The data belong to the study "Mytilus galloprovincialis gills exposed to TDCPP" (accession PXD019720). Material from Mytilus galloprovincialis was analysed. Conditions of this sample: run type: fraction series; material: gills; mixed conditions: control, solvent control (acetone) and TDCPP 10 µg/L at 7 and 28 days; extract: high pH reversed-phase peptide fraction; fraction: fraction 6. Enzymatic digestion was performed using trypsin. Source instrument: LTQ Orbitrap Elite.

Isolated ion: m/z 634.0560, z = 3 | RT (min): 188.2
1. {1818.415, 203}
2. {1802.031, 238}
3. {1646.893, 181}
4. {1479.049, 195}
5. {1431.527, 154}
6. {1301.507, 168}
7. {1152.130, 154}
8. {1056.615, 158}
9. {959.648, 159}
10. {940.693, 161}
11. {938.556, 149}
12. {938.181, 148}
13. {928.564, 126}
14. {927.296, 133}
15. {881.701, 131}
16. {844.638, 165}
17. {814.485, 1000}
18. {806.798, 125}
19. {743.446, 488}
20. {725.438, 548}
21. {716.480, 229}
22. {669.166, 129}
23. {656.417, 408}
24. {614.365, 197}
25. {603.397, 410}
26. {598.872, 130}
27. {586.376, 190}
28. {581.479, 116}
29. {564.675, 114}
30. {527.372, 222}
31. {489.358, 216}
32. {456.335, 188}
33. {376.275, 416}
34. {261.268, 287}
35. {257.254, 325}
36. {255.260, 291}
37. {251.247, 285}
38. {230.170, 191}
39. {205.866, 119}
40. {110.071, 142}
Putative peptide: [+229.1629]-LLAESALEQLNLK[+229.1629] (confidence 99%)
Mods: a TMT 6/10/11-plex tag on the N-terminus and a TMT 6/10/11-plex tag on K13; Molecular formula: C80[13C]8H152N18[15N]2O25; Calculated monoisotopic mass: 1899.1447 Da; Precursor error: +0.8 ppm; Share of listed intensity explained: 52%; Bonds covered: 10 of 12; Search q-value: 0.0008; Organism: Mytilus galloprovincialis; Measured neutral mass: 1899.146 Da
Explained peaks:
- 230.17: cleaved tag
- 376.28: y(1)+
- 456.34: b(2)+
- 489.36: y(2)+
- 527.37: b(3)+
- 586.38: y(3)-NH3+
- 603.40: y(3)+
- 614.37: y(9)-NH3++
- 656.42: b(4)+
- 716.48: y(4)+
- 725.44: b(5)-H2O+
- 743.45: b(5)+
- 814.49: b(6)+
- 1056.62: b(8)+